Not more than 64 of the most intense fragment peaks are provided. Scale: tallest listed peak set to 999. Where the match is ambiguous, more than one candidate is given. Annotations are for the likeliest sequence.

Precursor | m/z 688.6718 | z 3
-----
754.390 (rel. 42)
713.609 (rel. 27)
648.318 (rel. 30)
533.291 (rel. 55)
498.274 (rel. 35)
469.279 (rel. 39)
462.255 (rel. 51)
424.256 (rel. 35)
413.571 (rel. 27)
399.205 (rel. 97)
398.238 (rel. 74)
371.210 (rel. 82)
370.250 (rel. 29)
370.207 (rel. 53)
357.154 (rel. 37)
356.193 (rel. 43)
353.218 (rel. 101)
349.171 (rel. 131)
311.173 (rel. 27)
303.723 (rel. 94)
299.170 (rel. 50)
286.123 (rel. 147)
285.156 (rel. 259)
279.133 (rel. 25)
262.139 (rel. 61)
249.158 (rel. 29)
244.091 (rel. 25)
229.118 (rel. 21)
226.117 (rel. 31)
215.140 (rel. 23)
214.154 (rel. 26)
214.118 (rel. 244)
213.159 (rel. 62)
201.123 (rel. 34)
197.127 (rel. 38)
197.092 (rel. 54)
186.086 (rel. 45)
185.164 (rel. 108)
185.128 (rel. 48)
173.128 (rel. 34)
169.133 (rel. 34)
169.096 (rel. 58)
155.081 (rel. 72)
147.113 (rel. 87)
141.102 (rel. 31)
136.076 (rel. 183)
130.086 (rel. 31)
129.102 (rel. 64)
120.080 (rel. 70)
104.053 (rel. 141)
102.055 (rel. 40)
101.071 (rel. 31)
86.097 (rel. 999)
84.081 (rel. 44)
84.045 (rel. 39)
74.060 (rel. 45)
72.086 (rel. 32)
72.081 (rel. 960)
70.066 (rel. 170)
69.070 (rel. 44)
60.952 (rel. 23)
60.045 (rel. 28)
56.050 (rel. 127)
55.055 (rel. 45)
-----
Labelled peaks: 86.097 -> L/I immonium, 72.081 -> V immonium, 285.156 -> b3, 214.118 -> b2, 70.066 -> P immonium, 286.123 -> int PGM, 104.053 -> M immonium, 349.171 -> y3, 185.164 -> int IV-CO, 353.218 -> int AIAP, 399.205 -> int PGMI, 147.113 -> y1, 398.238 -> b4, 155.081 -> int PG, 129.102 -> y1-H2O, 213.159 -> int IV, 262.139 -> y2, 169.096 -> int AP, 533.291 -> y5, 197.092 -> b2-NH3, 370.207 -> int NAIA, 462.255 -> y4, 299.170 -> int NAI, 185.128 -> int AI, 186.086 -> int NA, 74.060 -> y1 2+, 84.081 -> K-NH3 immonium, 754.390 -> b8, 469.279 -> b5, 498.274 -> int PGMIV, 201.123 -> int LS, 173.128 -> int LS-CO, 226.117 -> int APG, 130.086 -> y1-NH3, 141.102 -> int AP-CO, 648.318 -> y6, 60.045 -> S immonium
Leading candidate: VNAIAPGMIVSDM(+15.99)TDALSDK [probable]
Modified residues: oxidation on M13 | Molecular formula: C86H146N22O32S2 | Monoisotopic mass: 2062.9915 Da | Error: +1.0 ppm | Share of listed intensity explained: 79% | Bonds covered: 11 of 19 | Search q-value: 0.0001 | Protein: 3-oxoacyl-ACP reductase (FTRO_0041190, A0A3F3H9A4) | Protein positions: 177-196 | Measured neutral mass: 2062.994 Da

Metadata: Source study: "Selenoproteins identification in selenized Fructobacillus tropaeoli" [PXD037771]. Organism: Fructobacillus tropaeoli. Recorded for this sample: strain: CRL 2034; material: cell-free extract; medium: MRSf; time: 24 h growth; extract: size-exclusion chromatography selenium peak fraction, trypsin digest. Digestion: trypsin. The instrument was Q Exactive HF, and the fragmentation method was HCD.